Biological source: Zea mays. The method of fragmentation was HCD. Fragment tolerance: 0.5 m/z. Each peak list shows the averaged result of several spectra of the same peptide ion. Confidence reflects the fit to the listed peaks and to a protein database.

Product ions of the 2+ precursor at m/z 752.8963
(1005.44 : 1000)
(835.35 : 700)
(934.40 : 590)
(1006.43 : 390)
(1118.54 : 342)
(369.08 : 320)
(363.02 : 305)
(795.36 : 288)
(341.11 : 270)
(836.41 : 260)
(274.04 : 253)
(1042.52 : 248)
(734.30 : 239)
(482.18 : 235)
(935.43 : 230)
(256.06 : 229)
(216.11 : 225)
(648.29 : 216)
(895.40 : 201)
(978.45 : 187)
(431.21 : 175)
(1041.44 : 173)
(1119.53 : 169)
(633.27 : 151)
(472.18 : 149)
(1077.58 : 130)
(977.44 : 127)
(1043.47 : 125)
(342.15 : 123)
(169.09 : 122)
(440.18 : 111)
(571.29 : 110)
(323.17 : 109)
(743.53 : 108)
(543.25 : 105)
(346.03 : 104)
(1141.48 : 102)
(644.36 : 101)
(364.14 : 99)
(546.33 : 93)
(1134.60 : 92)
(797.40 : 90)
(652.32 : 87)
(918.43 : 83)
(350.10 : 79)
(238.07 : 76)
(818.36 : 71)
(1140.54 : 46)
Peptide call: EGSLLAVTTSDNGIK [99%]
Modifications: none
Calculated monoisotopic mass: 1503.7781 Da
Backbone bonds with an ion: 9 of 14
Stretches of unproven order: E1-S3, N12-K15
Peak annotations: 169.09 (b2-H2O); 256.06 (b3-H2O); 274.04 (b3); 369.08 (b4-H2O); 431.21 (y4); 472.18 (a5); 482.18 (b5-H2O); 543.25 (a6); 546.33 (y5); 571.29 (b6); 633.27 (y6); 652.32 (b7-H2O); 734.30 (y7); 818.36 (y8-NH3); 835.35 (y8); 836.41 (y8 M+1); 934.40 (y9); 935.43 (y9 M+1); 1005.44 (y10); 1006.43 (y10 M+1); 1118.54 (y11); 1119.53 (y11 M+1)